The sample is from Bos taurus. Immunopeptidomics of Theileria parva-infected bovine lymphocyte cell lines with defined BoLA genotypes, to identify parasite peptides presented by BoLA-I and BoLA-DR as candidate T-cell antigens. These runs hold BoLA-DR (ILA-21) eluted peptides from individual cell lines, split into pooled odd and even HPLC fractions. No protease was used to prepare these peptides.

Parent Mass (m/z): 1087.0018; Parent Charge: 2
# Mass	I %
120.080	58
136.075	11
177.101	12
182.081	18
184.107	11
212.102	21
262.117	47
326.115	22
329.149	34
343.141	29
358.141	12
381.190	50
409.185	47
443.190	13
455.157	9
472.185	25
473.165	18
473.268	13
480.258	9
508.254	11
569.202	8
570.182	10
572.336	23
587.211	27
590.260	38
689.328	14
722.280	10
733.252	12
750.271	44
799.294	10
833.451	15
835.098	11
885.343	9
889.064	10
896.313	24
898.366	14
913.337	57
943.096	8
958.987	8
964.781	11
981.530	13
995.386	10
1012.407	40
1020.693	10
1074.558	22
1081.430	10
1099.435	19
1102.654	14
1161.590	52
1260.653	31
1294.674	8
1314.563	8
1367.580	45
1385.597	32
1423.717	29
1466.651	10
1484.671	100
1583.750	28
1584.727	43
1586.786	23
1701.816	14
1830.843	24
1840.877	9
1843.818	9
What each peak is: Imm-F = 120.080, Imm-Y = 136.075, y1 = 182.081, a2 = 184.107, b2 = 212.102, internal-FGG = 262.117, b3-NH3 = 326.115, y2 = 329.149, b3 = 343.141, internal-PME = 358.141, internal-FGGF = 409.185, y4 = 443.190, b4-NH3 = 455.157, b4 = 472.185, b5-H2O = 569.202, b5-NH3 = 570.182, b5 = 587.211, y5 = 590.260, y6 = 689.328, a6 = 722.280, b6-NH3 = 733.252, b6 = 750.271, internal-PMEDYY = 799.294, a7 = 885.343, b7-NH3 = 896.313, b7 = 913.337, b8-NH3 = 995.386, b8 = 1012.407, y10 = 1074.558, b9-H2O = 1081.430, b9 = 1099.435, y11 = 1161.590, y12 = 1260.653, b11 = 1314.563, b12-H2O = 1367.580, b12 = 1385.597, y13 = 1423.717, b13-H2O = 1466.651, b13 = 1484.671, b14 = 1583.750, y14 = 1586.786, y15 = 1701.816, y16 = 1830.843
Likeliest peptide: NPMEDYYVSKSAVVFGGFY (near certain, 99%)
Elemental formula: C102H141N21O30S; Mass error: +0.8 ppm; Explained intensity: 78%; Observed mass: 2171.989 Da; Order not fixed by the main ion series: N1-P2, K10-S11